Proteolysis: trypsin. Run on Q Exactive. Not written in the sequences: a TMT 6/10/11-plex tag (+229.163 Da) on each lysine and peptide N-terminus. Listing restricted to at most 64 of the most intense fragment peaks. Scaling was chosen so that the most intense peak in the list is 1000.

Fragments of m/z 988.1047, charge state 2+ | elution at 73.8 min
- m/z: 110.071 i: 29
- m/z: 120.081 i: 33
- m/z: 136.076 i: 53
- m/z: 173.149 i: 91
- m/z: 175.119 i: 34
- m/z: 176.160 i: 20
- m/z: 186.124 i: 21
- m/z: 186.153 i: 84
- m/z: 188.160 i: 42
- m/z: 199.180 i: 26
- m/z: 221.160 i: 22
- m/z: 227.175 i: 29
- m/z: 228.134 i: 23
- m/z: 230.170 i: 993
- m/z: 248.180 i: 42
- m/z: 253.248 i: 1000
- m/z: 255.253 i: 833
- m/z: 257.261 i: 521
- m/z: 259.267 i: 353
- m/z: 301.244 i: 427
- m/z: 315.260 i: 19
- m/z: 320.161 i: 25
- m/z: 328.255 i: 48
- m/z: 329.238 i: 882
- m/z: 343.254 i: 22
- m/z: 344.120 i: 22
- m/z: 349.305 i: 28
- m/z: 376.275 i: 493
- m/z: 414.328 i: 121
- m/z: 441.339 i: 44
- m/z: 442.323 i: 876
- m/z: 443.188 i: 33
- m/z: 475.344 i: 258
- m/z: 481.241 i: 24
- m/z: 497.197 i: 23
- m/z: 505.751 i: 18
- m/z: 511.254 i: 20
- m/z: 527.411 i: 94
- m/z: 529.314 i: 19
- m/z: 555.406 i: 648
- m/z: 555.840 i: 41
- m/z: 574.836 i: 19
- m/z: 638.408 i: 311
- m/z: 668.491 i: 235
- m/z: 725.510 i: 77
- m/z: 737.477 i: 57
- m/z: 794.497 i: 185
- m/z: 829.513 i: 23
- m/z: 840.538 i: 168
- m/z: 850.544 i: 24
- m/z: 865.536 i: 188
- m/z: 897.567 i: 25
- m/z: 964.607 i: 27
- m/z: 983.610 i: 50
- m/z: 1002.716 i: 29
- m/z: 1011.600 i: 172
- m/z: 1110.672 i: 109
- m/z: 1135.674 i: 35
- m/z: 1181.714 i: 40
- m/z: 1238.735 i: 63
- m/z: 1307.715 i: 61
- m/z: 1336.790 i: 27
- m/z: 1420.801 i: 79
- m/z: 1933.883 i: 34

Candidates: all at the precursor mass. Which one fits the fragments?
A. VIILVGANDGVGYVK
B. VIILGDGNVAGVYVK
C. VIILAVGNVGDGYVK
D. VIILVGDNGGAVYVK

B = VIILGDGNVAGVYVK.

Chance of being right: 0.99
Fragment assignments: y1 376.275, y2 475.344, y3 638.408, y4 737.477, y5 794.497, y6 865.536, y7 964.607, y9 1135.674, y11 1307.715, y12 1420.801, b1 329.238, b2 442.323, b3 555.406, b4 668.491, b5 725.510, b6 840.538, b7 897.567, b8 1011.600, b9 1110.672, b10 1181.714, b11 1238.735, a1 301.244, a2 414.328, a3 527.411, a8 983.610, int II-CO 199.180, int II 227.175, int VAG 228.134, int GVY 320.161, int GDGN 344.120, immonium Y 136.076, tag ion 230.170